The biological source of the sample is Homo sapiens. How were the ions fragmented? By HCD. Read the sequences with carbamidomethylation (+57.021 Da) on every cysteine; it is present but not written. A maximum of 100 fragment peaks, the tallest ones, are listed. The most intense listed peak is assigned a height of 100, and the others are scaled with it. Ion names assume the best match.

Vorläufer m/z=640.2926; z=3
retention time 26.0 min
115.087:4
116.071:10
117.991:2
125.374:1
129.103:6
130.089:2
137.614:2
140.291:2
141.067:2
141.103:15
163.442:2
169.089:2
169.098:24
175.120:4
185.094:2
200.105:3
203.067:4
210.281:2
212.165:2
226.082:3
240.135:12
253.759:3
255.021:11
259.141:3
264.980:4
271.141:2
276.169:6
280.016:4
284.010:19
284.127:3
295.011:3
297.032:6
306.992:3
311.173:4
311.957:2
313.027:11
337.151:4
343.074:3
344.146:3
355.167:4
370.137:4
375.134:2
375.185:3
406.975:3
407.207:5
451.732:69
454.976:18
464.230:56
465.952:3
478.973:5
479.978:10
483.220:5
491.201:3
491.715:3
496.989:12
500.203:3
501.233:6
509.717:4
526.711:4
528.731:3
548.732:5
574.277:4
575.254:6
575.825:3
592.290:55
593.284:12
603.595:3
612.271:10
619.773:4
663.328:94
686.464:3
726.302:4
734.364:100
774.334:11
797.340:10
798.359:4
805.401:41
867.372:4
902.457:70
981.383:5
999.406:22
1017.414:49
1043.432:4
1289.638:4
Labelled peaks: internal PA-CO (141.103) | internal PA (169.098) | y1 (175.120) | internal AQ (200.105) | internal SD (203.067) | b2-H2O (226.082) | internal PAA (240.135) | y2-NH3 (259.141) | internal AAQ (271.141) | y2 (276.169) | internal DPA (284.127) | internal PAAA (311.173) | b3-NH3 (355.167) | y3 (407.207) | y9(2+) (451.732) | y4 (464.230) | b4-H2O (483.220) | b10-H2O(2+) (500.203) | b4 (501.233) | b11-H2O(2+) (548.732) | y5-H2O (574.277) | y5 (592.290) | b5-H2O (612.271) | b13-H2O(2+) (619.773) | y6 (663.328) | b7-H2O (726.302) | y7 (734.364) | b8-H2O (797.340) | y8 (805.401) | y9 (902.457) | b10-H2O (999.406) | b10 (1017.414)
What it could be:
* ENKEEGGASDPAAAQGMTR - 0.99
Elemental formula: C75H123N25O32S; Monoisotopic mass: 1917.8487 Da; Precursor error: +3.8 ppm; Intensity explained: 73%; Bond coverage: 10 of 18; Organism: Homo sapiens